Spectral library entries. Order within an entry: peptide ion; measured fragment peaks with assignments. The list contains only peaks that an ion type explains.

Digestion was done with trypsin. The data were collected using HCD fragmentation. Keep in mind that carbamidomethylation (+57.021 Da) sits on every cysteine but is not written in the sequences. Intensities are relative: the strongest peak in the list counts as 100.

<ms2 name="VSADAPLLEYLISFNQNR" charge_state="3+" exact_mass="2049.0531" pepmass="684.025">
<peak_mz>158.092 159.077 159.113 169.097 175.119 183.149 187.107 199.180 201.123 207.113 211.143 227.175 235.107 243.134 249.159 265.119 272.135 274.103 277.155 284.126 289.162 293.113 324.228 345.141 373.174 400.193 406.198 417.220 439.726 444.209 453.272 514.238 531.261 541.258 616.335 654.348 661.309 678.331 729.412 747.348 748.336 765.363 861.427 878.447 896.468 991.532 1041.535 1059.530 1154.590 1283.638 1396.730</peak_mz>
<y>2 2 8 2 10 5 10 4 2 6 8 2 2 6 2 2 3 7 2 1 5 5 6 4 1 3 2 6 2 5 15 7 20 2 6 10 2 34 4 2 8 100 5 69 19 16 2 9 17 8 2</y>
<label>"y1-NH3" "int SA" "a2" "b2-H2O" "y1" "int PL-CO" "b2" "int LL-CO" "int IS" "int SF-CO" "int PL" "int LL" "int SF" "int LE" "int YL-CO" "int EY-CO" "y2-NH3" "int SAD" "int YL" "int DAP" "y2" "int EY" "int PLL" "int SADA" "b4" "y3-NH3" "int LEY" "y3" "y7++" "b5" "int PLLE" "y4-NH3" "y4" "b6" "int PLLEY" "b7" "y5-NH3" "y5" "int PLLEYL" "y6-H2O" "y6-NH3" "y6" "y7-NH3" "y7" "b9" "y8" "b10-H2O" "b10" "y9" "y10" "y11"</label>
</ms2>
Certainty: high

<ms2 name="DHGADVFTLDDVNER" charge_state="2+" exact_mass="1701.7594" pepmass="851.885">
<peak_mz>175.119 253.092 310.114 496.177 843.389 961.468 1108.520 1190.555 1207.584 1322.630 1450.690</peak_mz>
<y>13 66 20 14 16 14 44 100 13 19 16</y>
<label>"y1" "b2" "b3" "b5" "p-NH3++" "y8" "y9" "y10-NH3" "y10" "y11" "y13"</label>
</ms2>
Certainty: high

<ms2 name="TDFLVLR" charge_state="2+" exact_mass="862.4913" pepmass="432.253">
<peak_mz>158.092 175.119 185.164 189.087 199.071 213.159 217.081 233.164 235.108 261.160 263.103 271.177 288.203 360.230 364.152 370.244 376.188 387.271 500.354 630.396 647.422 762.447</peak_mz>
<y>4 40 4 37 3 4 51 16 5 14 2 15 17 3 11 5 3 63 73 2 100 35</y>
<label>"y1-NH3" "y1" "int LV-CO" "a2" "b2-H2O" "int LV" "b2" "int FL-CO" "int DF-CO" "int FL" "int DF" "y2-NH3" "y2" "int FLV" "b3" "y3-NH3" "int DFL" "y3" "y4" "y5-NH3" "y5" "y6"</label>
</ms2>
Certainty: fairly high

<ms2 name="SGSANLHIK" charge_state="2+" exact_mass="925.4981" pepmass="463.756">
<peak_mz>145.060 147.112 159.076 186.087 214.083 223.155 232.092 251.150 260.196 273.117 285.120 365.193 382.722 391.728 397.255 420.242 436.231 510.343 607.360 624.383 695.414 782.454 839.474</peak_mz>
<y>100 81 17 11 85 20 56 55 26 14 10 43 20 23 55 17 18 28 19 91 84 75 21</y>
<label>"b2" "y1" "int SA" "int AN" "b3-H2O" "int LH-CO" "b3" "int LH" "y2" "int SAN" "b4-H2O" "int NLH" "y7-H2O++" "y7++" "y3" "y8++" "int ANLH" "y4" "y5-NH3" "y5" "y6" "y7" "y8"</label>
</ms2>
Certainty: high